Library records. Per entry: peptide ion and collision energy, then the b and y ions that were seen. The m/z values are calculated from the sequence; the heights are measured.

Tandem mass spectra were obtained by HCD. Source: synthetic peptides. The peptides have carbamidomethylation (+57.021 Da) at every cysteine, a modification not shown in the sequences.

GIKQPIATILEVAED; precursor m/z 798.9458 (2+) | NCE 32
> 134.045 27 [y(1)]
> 171.113 41 [b(2)]
> 263.087 67 [y(2)]
> 299.208 20 [b(3)]
> 334.124 58 [y(3)]
> 405.248 25 [b(8)²⁺]
> 427.266 82 [b(4)]
> 433.193 22 [y(4)]
> 461.790 65 [b(9)²⁺]
> 518.332 42 [b(10)²⁺]
> 562.235 11 [y(5)]
> 582.853 50 [b(11)²⁺]
> 632.387 8 [b(12)²⁺]
> 637.403 35 [b(6)]
> 675.320 10 [y(6)]
> 708.440 38 [b(7)]
> 809.488 68 [b(8)]
> 922.572 78 [b(9)]
> 1035.656 30 [b(10)]
> 1164.699 100 [b(11)]
> 1263.767 29 [b(12)]
> 1334.804 21 [b(13)]

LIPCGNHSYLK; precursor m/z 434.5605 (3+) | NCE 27
> 147.113 11 [y(1)]
> 227.175 12 [b(2)]
> 260.197 5 [y(2)]
> 409.711 1 [y(7)²⁺]
> 423.260 3 [y(3)]
> 489.727 14 [y(8)²⁺]
> 510.292 4 [y(4)]
> 538.253 100 [y(9)²⁺]
> 594.795 2 [y(10)²⁺]
> 647.351 1 [y(5)]
> 818.416 12 [y(7)]
> 978.446 11 [y(8)]

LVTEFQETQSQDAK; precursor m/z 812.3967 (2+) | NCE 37
> 147.113 45 [y(1)]
> 213.160 100 [b(2)]
> 218.150 64 [y(2)]
> 314.207 31 [b(3)]
> 333.177 40 [y(3)]
> 461.235 14 [y(4)]
> 548.267 86 [y(5)]
> 676.326 34 [y(6)]
> 777.374 80 [y(7)]
> 906.416 61 [y(8)]
> 1034.475 28 [y(9)]
> 1181.543 27 [y(10)]
> 1411.634 12 [y(12)]

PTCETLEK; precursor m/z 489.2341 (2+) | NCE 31
> 147.113 39 [y(1)]
> 199.108 26 [b(2)]
> 276.155 23 [y(2)]
> 359.138 7 [b(3)]
> 389.239 14 [y(3)]
> 390.184 2 [y(6)²⁺]
> 440.708 6 [y(7)²⁺]
> 488.181 19 [b(4)]
> 490.287 21 [y(4)]
> 589.229 16 [b(5)]
> 619.330 16 [y(5)]
> 702.313 8 [b(6)]
> 779.360 71 [y(6)]
> 831.355 5 [b(7)]
> 880.408 100 [y(7)]

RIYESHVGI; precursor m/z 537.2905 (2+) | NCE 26
> 132.102 4 [y(1)]
> 189.123 4 [y(2)]
> 288.192 10 [y(3)]
> 393.698 100 [b(6)²⁺]
> 425.251 3 [y(4)]
> 443.233 69 [b(7)²⁺]
> 471.743 39 [b(8)²⁺]
> 512.283 4 [y(5)]
> 562.298 8 [b(4)]
> 649.330 10 [b(5)]
> 786.389 44 [b(6)]

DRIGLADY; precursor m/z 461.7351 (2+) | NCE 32
> 182.081 99 [y(1)]
> 272.135 14 [b(2)]
> 297.108 34 [y(2)]
> 313.685 1 [b(6)²⁺]
> 368.145 1 [y(3)]
> 371.198 1 [b(7)²⁺]
> 385.219 3 [b(3)]
> 442.241 19 [b(4)]
> 555.325 54 [b(5)]
> 626.362 65 [b(6)]
> 741.389 100 [b(7)]

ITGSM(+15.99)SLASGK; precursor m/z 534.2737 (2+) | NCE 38
> 147.113 22 [y(1)]
> 204.134 41 [y(2)]
> 215.139 50 [b(2)]
> 272.160 8 [b(3)]
> 291.166 100 [y(3)]
> 355.181 7 [y(7)²⁺]
> 359.193 6 [b(4)]
> 362.203 99 [y(4)]
> 398.697 10 [y(8)²⁺]
> 475.287 42 [y(5)]
> 477.732 7 [y(10)²⁺]
> 506.228 4 [b(5)]
> 562.320 96 [y(6)]
> 593.260 5 [b(6)]
> 709.355 27 [y(7)]
> 796.387 23 [y(8)]
> 853.408 75 [y(9)]
> 954.456 47 [y(10)]

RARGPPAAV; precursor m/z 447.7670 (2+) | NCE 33
> 118.086 63 [y(1)]
> 189.123 91 [y(2)]
> 228.146 7 [b(2)]
> 269.664 9 [b(5)²⁺]
> 318.190 19 [b(6)²⁺]
> 353.709 63 [b(7)²⁺]
> 357.213 22 [y(4)]
> 384.247 22 [b(3)]
> 389.228 69 [b(8)²⁺]
> 441.268 26 [b(4)]
> 454.266 100 [y(5)]
> 511.287 12 [y(6)]
> 667.389 10 [y(7)]
> 706.411 9 [b(7)]
> 738.426 33 [y(8)]

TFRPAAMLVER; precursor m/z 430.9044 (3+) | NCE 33
> 175.119 100 [y(1)]
> 304.162 30 [y(2)]
> 403.230 88 [y(3)]
> 405.224 17 [b(3)]
> 516.314 89 [y(4)]
> 521.795 22 [y(9)²⁺]
> 573.314 32 [b(5)]
> 595.329 23 [y(10)²⁺]
> 644.352 79 [b(6)]
> 647.354 25 [y(5)]
> 775.392 38 [b(7)]

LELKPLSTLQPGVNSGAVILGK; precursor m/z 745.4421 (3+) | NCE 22
> 147.113 5 [y(1)]
> 204.134 7 [y(2)]
> 243.134 12 [b(2)]
> 317.218 4 [y(3)]
> 356.218 4 [b(3)]
> 430.302 3 [y(4)]
> 484.313 5 [b(4)]
> 498.310 7 [b(9)²⁺]
> 556.327 100 [y(12)²⁺]
> 562.340 32 [b(10)²⁺]
> 620.356 11 [y(13)²⁺]
> 639.377 5 [b(12)²⁺]
> 744.461 5 [y(8)]
> 858.504 15 [y(9)]
> 882.529 11 [b(8)]
> 959.554 3 [b(19)²⁺]
> 995.614 10 [b(9)]
> 1014.594 5 [y(11)]
> 1111.647 51 [y(12)]
> 1123.672 34 [b(10)]